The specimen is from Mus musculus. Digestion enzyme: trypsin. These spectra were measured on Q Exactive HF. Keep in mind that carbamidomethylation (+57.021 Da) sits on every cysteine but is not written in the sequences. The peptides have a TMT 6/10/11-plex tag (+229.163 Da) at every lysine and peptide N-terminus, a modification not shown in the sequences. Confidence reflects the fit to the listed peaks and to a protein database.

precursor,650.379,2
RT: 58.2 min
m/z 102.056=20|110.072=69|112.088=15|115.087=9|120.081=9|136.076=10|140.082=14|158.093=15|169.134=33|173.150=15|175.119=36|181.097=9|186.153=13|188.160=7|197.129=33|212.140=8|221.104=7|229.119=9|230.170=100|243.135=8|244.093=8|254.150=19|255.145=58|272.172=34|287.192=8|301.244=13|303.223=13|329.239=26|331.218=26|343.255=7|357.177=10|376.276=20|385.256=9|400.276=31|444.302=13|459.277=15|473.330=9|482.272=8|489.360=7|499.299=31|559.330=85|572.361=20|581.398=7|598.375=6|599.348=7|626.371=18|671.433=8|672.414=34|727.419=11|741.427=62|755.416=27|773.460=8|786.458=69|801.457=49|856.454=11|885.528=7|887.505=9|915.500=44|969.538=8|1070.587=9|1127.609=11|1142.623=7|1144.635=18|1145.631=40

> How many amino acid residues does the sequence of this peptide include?
Length: 9 residues.

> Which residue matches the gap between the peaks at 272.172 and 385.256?
The gap equals 113.084 and corresponds to leucine or isoleucine (L/I), which has a residue mass of 113.084.

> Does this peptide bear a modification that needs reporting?
Negative.

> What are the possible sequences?
HFTSNVLPR
Confidence: 0.90
Lower-ranked matches: n/a

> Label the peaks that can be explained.
110.072: imm H
112.088: imm R-NH3
120.081: imm F
158.093: y1-NH3
175.119: y1
230.170: intact tag
255.145: y2-NH3
272.172: y2
385.256: y3
598.375: y5
786.458: y7
887.505: a6
915.500: b6